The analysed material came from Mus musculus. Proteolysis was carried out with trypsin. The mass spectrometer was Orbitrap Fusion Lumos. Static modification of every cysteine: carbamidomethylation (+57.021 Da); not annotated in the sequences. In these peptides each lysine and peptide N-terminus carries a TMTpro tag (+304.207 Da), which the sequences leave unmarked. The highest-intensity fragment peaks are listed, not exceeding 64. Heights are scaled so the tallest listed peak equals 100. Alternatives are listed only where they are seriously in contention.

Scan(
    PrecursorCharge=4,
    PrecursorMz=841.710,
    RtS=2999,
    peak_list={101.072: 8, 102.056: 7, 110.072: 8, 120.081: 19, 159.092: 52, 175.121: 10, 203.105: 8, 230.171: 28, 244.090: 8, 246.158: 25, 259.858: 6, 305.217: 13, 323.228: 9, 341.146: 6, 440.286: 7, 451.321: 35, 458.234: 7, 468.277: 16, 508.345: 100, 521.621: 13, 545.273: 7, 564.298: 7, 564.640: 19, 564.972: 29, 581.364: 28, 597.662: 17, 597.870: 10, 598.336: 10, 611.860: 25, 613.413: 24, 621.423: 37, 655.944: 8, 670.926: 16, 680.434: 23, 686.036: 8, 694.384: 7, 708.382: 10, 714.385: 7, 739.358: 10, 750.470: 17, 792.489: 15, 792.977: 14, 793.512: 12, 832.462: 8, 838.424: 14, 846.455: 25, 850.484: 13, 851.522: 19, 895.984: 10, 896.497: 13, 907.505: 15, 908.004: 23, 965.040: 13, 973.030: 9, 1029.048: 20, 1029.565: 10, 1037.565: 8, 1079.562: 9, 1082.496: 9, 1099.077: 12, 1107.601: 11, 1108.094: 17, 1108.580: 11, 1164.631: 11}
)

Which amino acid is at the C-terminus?
K (lysine).

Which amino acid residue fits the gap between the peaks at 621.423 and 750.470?
A difference of 129.047 is observed; it matches glutamate (E), residue mass 129.043.

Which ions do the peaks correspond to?
451.321,y1
508.345,y2
621.423,y3
750.470,y4
851.522,y5
468.277,b1
581.364,b2
680.434,b3
793.512,b4
613.413,b5++
670.926,b6++
907.505,b10++
1107.601,b14++
246.158,y2-NH3++
1099.077,b14-NH3++
440.286,a1
101.072,immonium Q
102.056,immonium E
159.092,immonium W
305.217,intact tag
908.004,b10++ M+1
1108.094,b14++ M+1

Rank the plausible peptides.
YLVIKDNEDDNQTGLWTELGK 0.90